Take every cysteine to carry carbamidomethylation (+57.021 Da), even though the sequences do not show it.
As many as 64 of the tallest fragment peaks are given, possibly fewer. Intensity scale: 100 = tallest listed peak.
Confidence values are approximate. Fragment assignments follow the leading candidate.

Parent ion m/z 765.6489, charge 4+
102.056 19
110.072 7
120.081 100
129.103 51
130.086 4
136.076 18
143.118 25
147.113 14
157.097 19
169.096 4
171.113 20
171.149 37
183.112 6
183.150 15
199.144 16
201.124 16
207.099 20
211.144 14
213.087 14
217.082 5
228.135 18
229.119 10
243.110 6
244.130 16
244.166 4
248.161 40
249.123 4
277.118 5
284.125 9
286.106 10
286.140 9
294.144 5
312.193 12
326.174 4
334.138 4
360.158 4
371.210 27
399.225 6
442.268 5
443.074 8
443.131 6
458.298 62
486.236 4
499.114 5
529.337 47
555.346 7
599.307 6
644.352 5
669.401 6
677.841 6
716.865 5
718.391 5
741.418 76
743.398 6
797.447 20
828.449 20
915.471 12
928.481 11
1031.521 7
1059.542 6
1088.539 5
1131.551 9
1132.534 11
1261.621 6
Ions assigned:
imm(F) 120.081
y7 741.418
y4 458.298
y1-H2O 129.103
y5 529.337
y2 248.161
a2 171.149
y7 2+ 371.210
internal GL-CO 143.118
internal GL 171.113
y8 828.449
b7 797.447
imm(E) 102.056
internal GV 157.097
internal IN 228.135
b2 199.144
internal VT 201.124
internal DK 244.130
internal PI-CO 183.150
internal PI 211.144
internal PD 213.087
y1 147.113
y9 915.471
internal PIT 312.193
b8 928.481
internal VE 229.119
internal GVE 286.140
y11 1131.551
internal PDA 284.125
b5 555.346
b6 669.401
internal NQ 243.110
internal VT-H2O 183.112
b11 1261.621
b7 2+ 399.225
b4 442.268
y6 644.352
internal FE 277.118
internal TD 217.082
y1-NH3 130.086
internal AP 169.096
internal FEG 334.138
internal FE-CO 249.123
Interpretation: VVDKINQMFEGLGLGVEVTDSSPDAPITK [99%]
PTMs: none | Precursor mass error: +4.3 ppm | Intensity explained: 85% | Cleavages seen: 16 of 28 | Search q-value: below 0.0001

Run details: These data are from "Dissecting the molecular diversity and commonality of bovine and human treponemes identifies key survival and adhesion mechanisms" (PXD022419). Proteins were digested with trypsin. Instrument of acquisition: Q Exactive.